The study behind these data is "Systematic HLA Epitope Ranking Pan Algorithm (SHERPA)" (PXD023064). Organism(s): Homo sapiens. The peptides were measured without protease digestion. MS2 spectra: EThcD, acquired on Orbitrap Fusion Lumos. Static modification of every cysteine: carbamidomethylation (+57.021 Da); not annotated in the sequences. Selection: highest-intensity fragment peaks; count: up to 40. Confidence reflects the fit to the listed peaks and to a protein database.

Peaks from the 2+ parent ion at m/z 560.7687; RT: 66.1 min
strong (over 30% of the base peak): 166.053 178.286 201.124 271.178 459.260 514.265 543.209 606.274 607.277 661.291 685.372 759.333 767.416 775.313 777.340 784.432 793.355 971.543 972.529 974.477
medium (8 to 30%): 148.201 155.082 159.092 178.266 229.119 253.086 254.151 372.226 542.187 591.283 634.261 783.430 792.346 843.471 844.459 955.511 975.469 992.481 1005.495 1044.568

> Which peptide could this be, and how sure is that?
EVVWPGVTSM(+15.99)
Assignment confidence: near certain
Other contenders: none

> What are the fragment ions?
166.053 y1 | 253.086 y2 | 607.277 y6 | 793.355 y7 | 777.340 z7 | 975.469 z9 | 229.119 b2 | 514.265 b4 | 767.416 b7 | 685.372 c6 | 784.432 c7 | 972.529 c9 | 783.430 c7-H | 201.124 a2 | 155.082 internal PG | 254.151 internal PGV | 159.092 immonium W

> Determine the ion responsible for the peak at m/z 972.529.
That peak, m/z 972.529, is c9: the first 9 residues (EVVWPGVTS), charge 1+.

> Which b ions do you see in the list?
b2, b4 and b7.